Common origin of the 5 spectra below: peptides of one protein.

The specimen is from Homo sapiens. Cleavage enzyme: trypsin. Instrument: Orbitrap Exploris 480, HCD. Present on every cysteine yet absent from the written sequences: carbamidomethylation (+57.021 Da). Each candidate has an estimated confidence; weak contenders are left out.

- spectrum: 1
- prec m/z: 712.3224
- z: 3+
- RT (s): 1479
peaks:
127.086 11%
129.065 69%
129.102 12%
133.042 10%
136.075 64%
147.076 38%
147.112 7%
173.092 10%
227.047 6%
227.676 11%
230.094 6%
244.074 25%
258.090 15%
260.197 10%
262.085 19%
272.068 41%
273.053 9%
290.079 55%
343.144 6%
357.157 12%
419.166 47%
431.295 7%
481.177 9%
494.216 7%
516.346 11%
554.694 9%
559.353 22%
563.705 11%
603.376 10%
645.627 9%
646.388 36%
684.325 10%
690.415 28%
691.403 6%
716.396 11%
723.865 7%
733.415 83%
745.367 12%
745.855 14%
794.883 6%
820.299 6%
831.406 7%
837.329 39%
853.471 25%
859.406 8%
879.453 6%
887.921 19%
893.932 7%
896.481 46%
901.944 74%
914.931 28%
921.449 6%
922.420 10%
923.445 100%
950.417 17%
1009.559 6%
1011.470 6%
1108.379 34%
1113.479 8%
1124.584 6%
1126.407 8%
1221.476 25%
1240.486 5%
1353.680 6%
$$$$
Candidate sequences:
- ECPCVHNNDLYSSGAK(carb)IK (prob. 90%)
Peak annotations: {"internal GA": 129.07, "y1-H2O": 129.10, "imm C(cam)": 133.04, "imm Y": 136.08, "y1": 147.11, "internal CP-CO": 230.09, "internal CP": 258.09, "y2": 260.20, "a2": 262.09, "b2-H2O": 272.07, "b2": 290.08, "internal PCV": 357.16, "y3": 431.30, "internal HNND": 481.18, "internal PCVH": 494.22, "b9-H2O^2+": 554.69, "y5": 559.35, "b9^2+": 563.71, "y6": 646.39, "y7-NH3": 716.40, "y7": 733.42, "y13^2+": 745.37, "y8-NH3": 879.45, "y8": 896.48, "y16-NH3^2+": 914.93, "y16^2+": 923.45, "y9": 1009.56, "b9-H2O": 1108.38, "y10": 1124.58, "b9": 1126.41, "b10-H2O": 1221.48}

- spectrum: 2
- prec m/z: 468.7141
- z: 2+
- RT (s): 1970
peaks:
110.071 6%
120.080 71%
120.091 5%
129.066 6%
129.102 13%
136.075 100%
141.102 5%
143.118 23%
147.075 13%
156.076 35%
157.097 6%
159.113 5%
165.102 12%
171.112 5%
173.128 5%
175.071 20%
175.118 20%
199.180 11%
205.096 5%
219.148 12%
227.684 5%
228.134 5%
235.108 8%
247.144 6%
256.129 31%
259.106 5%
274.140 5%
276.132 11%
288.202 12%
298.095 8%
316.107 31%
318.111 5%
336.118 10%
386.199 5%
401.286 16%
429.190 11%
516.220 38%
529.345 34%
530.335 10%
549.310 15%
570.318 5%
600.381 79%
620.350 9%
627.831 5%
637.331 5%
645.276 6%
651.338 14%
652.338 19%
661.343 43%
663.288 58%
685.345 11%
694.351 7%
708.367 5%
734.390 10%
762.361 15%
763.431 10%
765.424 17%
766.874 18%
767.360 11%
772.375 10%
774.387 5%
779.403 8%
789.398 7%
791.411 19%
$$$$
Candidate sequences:
- SSVFSICH (prob. 99%)
Peak annotations: {"imm H": 110.07, "imm F": 120.08, "a2": 147.08, "y1": 156.08, "b2": 175.07, "b3-H2O": 256.13, "b3": 274.14, "y2-H2O": 298.10, "y2": 316.11, "y3": 429.19, "y4": 516.22, "y5-H2O": 645.28, "y5": 663.29, "y6": 762.36}

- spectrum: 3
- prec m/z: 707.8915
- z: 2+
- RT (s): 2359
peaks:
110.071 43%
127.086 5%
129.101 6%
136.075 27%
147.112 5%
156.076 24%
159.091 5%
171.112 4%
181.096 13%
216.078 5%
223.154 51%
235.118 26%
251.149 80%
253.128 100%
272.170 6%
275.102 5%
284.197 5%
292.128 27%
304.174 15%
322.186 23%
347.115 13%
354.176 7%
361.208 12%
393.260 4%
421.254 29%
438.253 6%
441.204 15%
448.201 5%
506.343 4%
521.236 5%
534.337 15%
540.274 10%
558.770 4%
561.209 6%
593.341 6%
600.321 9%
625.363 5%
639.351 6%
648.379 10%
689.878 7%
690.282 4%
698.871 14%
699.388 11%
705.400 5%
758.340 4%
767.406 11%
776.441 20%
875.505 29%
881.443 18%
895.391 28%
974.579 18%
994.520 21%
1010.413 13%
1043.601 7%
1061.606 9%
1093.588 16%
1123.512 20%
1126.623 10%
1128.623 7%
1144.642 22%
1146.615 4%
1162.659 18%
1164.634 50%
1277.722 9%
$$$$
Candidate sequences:
- HLAVLNGAVVSTPH (prob. 99%)
Peak annotations: {"imm H": 110.07, "y1": 156.08, "internal AV": 171.11, "a2": 223.15, "y2-H2O": 235.12, "b2": 251.15, "y2": 253.13, "internal LAV": 284.20, "b3-H2O": 304.17, "b3": 322.19, "y3": 354.18, "a4": 393.26, "b4": 421.25, "b9^2+": 438.25, "y4": 441.20, "a5": 506.34, "b5": 534.34, "y5": 540.27, "b6": 648.38, "b7": 705.40, "y8": 767.41, "b8": 776.44, "b9": 875.51, "y9": 881.44, "b10": 974.58, "y10": 994.52, "b11-H2O": 1043.60, "b11": 1061.61, "y11": 1093.59, "b12-H2O": 1144.64, "y12-H2O": 1146.62, "b12": 1162.66, "y12": 1164.63, "y13": 1277.72}

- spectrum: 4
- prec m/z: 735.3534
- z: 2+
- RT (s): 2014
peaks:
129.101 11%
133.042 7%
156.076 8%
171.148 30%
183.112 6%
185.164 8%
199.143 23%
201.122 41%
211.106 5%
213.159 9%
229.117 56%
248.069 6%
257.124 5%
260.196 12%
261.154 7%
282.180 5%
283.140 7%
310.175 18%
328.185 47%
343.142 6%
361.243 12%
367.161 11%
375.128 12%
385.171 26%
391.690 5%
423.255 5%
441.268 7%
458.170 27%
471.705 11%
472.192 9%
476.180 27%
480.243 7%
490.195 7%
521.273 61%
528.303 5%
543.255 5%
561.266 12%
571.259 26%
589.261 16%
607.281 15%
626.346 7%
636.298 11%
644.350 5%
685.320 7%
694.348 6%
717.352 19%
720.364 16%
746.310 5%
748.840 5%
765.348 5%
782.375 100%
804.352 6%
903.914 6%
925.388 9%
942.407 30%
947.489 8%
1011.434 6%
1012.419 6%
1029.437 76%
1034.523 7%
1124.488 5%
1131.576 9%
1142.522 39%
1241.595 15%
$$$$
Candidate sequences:
- EVVLSCPNGGSLTH (prob. 99%)
Peak annotations: {"imm C(cam)": 133.04, "y1": 156.08, "internal VV-CO": 171.15, "internal VL-CO": 185.16, "internal VV": 199.14, "a2": 201.12, "b2-H2O": 211.11, "internal VL": 213.16, "b2": 229.12, "internal SC": 248.07, "y2": 257.12, "b3-H2O": 310.18, "b3": 328.19, "y8^2+": 391.69, "b4-H2O": 423.26, "b4": 441.27, "y9^2+": 471.71, "b5": 528.30, "y7": 685.32, "y8-NH3": 765.35, "y8": 782.38, "y9-NH3": 925.39, "y9": 942.41, "y10-H2O": 1011.43, "y10-NH3": 1012.42, "y10": 1029.44, "y11": 1142.52, "y12": 1241.60}

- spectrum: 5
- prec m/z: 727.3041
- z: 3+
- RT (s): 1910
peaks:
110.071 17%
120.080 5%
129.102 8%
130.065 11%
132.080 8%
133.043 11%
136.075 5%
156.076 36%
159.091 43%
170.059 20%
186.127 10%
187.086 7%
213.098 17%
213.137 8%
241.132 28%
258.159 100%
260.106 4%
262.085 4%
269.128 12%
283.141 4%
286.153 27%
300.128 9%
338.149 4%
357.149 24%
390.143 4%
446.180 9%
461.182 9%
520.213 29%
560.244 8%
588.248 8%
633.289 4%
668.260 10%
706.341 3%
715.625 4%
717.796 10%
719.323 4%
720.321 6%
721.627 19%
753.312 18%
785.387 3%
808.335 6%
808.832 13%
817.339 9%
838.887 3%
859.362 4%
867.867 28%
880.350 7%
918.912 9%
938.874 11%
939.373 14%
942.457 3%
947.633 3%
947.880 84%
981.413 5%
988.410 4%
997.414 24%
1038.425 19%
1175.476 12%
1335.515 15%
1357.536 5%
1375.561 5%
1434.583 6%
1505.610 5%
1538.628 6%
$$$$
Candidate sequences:
- WVCTQAVCHGTCSIYGSGH (prob. 99%)
Peak annotations: {"imm H": 110.07, "imm C(cam)": 133.04, "imm Y": 136.08, "y1": 156.08, "imm W": 159.09, "y2": 213.10, "a2": 258.16, "internal VC": 260.11, "internal CT": 262.09, "b2": 286.15, "y3": 300.13, "y4": 357.15, "internal CTQ": 390.14, "b3": 446.18, "internal CTQA": 461.18, "y5": 520.21, "y11^2+": 588.25, "y6": 633.29, "y12^2+": 668.26, "y13^2+": 717.80, "y7": 720.32, "precursor-NH3^3+": 721.63, "y14^2+": 753.31, "y15-H2O^2+": 808.34, "y15-NH3^2+": 808.83, "y15^2+": 817.34, "y16-NH3^2+": 859.36, "y16^2+": 867.87, "y8": 880.35, "y17-H2O^2+": 938.87, "y17-NH3^2+": 939.37, "y17^2+": 947.88, "y9": 981.41, "y18^2+": 997.41, "y10": 1038.43, "y11": 1175.48, "y12": 1335.52, "y13": 1434.58, "y14": 1505.61}

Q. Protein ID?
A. Mucin-2 (MUC2, Q02817).